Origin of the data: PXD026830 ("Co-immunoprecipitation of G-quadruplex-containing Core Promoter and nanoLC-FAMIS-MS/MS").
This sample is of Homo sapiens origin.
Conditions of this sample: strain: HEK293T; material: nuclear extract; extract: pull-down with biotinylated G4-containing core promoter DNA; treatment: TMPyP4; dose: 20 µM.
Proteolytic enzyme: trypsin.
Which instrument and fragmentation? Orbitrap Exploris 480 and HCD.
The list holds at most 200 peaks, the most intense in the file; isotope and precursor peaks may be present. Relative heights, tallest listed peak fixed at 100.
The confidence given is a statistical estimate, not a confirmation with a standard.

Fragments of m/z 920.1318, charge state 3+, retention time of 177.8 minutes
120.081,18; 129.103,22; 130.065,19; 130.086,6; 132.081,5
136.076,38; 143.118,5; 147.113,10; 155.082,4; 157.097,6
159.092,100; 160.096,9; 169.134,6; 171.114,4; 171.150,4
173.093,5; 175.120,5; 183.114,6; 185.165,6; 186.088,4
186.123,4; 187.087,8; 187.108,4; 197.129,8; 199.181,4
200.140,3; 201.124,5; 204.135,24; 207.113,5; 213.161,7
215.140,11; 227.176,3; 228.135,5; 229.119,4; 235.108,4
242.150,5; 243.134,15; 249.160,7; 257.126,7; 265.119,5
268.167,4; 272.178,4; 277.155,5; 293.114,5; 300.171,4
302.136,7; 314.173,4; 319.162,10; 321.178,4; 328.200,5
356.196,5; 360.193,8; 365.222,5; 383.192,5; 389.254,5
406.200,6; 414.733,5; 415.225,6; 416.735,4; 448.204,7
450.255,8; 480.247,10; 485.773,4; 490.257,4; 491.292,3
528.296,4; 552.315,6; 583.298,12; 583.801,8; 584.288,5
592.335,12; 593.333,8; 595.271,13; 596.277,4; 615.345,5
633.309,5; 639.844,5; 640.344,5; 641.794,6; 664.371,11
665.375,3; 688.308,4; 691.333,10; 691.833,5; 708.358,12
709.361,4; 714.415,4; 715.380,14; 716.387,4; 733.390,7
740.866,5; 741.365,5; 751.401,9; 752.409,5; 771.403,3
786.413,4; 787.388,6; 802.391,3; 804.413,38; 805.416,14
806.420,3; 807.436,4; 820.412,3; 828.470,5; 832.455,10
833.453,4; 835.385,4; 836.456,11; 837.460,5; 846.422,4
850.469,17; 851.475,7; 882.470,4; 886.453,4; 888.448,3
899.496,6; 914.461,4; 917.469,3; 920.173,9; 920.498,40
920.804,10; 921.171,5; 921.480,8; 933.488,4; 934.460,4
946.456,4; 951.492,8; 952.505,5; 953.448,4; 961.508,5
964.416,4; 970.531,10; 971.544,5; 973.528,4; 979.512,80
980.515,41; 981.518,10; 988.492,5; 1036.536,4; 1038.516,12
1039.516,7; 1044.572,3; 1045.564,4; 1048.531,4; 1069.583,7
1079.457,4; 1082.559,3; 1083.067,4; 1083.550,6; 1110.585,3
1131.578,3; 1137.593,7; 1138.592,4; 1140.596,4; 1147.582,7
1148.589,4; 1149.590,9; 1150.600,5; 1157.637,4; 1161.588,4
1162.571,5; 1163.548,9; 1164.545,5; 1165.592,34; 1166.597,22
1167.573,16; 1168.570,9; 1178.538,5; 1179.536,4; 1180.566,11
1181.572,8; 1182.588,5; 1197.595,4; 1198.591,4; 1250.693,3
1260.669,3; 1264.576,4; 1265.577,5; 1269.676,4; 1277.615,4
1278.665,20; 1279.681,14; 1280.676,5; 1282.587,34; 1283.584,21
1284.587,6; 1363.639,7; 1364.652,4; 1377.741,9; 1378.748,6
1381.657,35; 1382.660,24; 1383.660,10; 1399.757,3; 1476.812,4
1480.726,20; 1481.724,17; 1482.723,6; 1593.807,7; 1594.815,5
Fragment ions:
147.113	y1
204.135	y2
319.162	y3
448.204	y4
595.271	y5
708.358	y6
836.456	y7
951.492	y8
1038.516	y9
584.288	y10^2
1282.587	y11
641.794	y11^2
1381.657	y12
691.333	y12^2
1480.726	y13
740.866	y13^2
1593.807	y14
1083.550	y19^2
1197.595	y21^2
365.222	b4
480.247	b5
664.371	b7
751.401	b8
850.469	b9
979.512	b10
1165.592	b11
1278.665	b12
1377.741	b13
1476.812	b14
1082.559	b20^2
129.103	y1-H2O
130.086	y1-NH3
186.123	y2-H2O
187.108	y2-NH3
302.136	y3-NH3
934.460	y8-NH3
1264.576	y11-H2O
1363.639	y12-H2O
946.456	y16-NH3^2
1131.578	y20-NH3^2
733.390	b8-H2O
832.455	b9-H2O
961.508	b10-H2O
1147.582	b11-H2O
1260.669	b12-H2O
1137.593	a11
914.461	precursor-NH3^3
143.118	internal-GI-CO
155.082	internal-PG
171.114	internal-GI
185.165	internal-LV-CO
201.124	internal-ID-CO
213.161	internal-LV
229.119	internal-ID
268.167	internal-PGI
272.178	internal-WL-CO
300.171	internal-WL
314.173	internal-VVD
383.192	internal-PGID
389.254	internal-KLF
120.081	immonium F
159.092	immonium W
160.096	immonium W 13C
596.277	y5 13C
665.375	b7 13C
691.833	y12^2 13C
709.361	y6 13C
741.365	y13^2 13C
752.409	b8 13C
833.453	b9-H2O 13C
837.460	y7 13C
851.475	b9 13C
980.515	b10 13C
981.518	b10 13C2
1039.516	y9 13C
1083.067	b20^2 13C
1138.592	a11 13C
1148.589	b11-H2O 13C
1166.597	b11 13C
1265.577	y11-H2O 13C
1283.584	y11 13C
1284.587	y11 13C2
1364.652	y12-H2O 13C
1378.748	b13 13C
1382.660	y12 13C
1383.660	y12 13C2
1481.724	y13 13C
1482.723	y13 13C2
1594.815	y14 13C
Rank 1: PPGIDLASVEWLVVDESDKLFEDGK (near certain)
Error: -0.5 ppm
Matched intensity: 56%
Backbone bonds with an ion: 21 of 24
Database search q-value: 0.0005
Observed mass: 2757.374 Da
Specificity: one end was not made by the enzyme